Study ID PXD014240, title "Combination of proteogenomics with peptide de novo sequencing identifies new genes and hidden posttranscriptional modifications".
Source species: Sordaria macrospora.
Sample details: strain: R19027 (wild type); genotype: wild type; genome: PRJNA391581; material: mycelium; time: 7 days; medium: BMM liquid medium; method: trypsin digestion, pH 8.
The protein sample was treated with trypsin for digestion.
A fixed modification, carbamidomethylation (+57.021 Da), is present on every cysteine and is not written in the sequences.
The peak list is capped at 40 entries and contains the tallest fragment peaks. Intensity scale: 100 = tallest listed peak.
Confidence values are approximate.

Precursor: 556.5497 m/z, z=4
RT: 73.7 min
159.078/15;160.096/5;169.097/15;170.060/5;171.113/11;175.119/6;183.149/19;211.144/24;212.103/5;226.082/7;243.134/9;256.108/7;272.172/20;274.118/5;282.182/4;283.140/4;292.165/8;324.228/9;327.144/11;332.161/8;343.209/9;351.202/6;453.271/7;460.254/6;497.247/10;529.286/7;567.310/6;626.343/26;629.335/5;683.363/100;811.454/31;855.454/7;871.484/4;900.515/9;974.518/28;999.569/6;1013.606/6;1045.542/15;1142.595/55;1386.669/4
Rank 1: GIWSAPLIENPAYKGPWAPR
Match probability: 99%
PTMs: none | Elemental formula: C106H155N27O26 | Monoisotopic mass: 2222.1637 Da | Intensity explained: 86% | Bonds covered: 11 of 19 | Protein: Calcium-binding protein cnx1 (SMACR_04852, A0A8S8ZU24) | Protein positions: 369-388 | Precursor neutral mass: 2222.170 Da
What each peak is:
m/z 159.078: int. SA
m/z 169.097: int. AP
m/z 171.113: b2
m/z 175.119: y1
m/z 183.149: int. PL-CO
m/z 211.144: int. PL
m/z 212.103: int. NP
m/z 243.134: int. IE
m/z 256.108: int. WS-H2O
m/z 272.172: y2
m/z 274.118: int. WS
m/z 282.182: int. APL
m/z 283.140: int. NPA
m/z 292.165: int. YK
m/z 324.228: int. PLI
m/z 332.161: int. PAY
m/z 343.209: y3
m/z 453.271: int. PLIE
m/z 460.254: int. PAYK
m/z 497.247: b5-H2O
m/z 529.286: y4
m/z 567.310: int. PLIEN
m/z 626.343: y5
m/z 683.363: y6
m/z 811.454: y7
m/z 974.518: y8
m/z 1045.542: y9
m/z 1142.595: y10